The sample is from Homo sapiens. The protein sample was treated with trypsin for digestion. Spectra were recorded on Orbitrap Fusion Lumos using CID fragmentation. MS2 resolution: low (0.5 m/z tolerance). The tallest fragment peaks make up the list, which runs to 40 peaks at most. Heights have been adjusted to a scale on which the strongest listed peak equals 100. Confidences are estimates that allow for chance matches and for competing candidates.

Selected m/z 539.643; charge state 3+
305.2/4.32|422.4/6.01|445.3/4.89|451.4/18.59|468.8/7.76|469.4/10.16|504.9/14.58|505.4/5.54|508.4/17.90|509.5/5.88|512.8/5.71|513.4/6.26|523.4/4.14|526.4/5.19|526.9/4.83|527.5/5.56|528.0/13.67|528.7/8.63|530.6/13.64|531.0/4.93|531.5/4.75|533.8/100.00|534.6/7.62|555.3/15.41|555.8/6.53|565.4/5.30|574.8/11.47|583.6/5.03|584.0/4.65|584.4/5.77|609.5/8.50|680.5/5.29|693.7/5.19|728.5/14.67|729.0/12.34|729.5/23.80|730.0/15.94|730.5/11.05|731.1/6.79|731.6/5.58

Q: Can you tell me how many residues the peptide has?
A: The peptide has 9 residues.

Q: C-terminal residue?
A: Lysine [K].

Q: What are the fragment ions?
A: 451.4 -> y1, 508.4 -> y2, 609.5 -> y3, 513.4 -> y6^2+, 505.4 -> b2, 555.3 -> b7^2+, 574.8 -> b8-18^2+, 533.8 -> prec-18^3+, 509.5 -> y2 M+1

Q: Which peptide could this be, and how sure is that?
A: {"(+304.21)-LSSTWETGK(+304.21)": "high, 98%"}

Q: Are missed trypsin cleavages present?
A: Missed cleavages: none.

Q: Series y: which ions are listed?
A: y1, y2, y3 and y6.

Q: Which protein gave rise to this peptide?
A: TGF-beta receptor type-2 (TGFBR2, P37173), residues 197 to 205.

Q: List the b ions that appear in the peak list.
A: b2 and b7.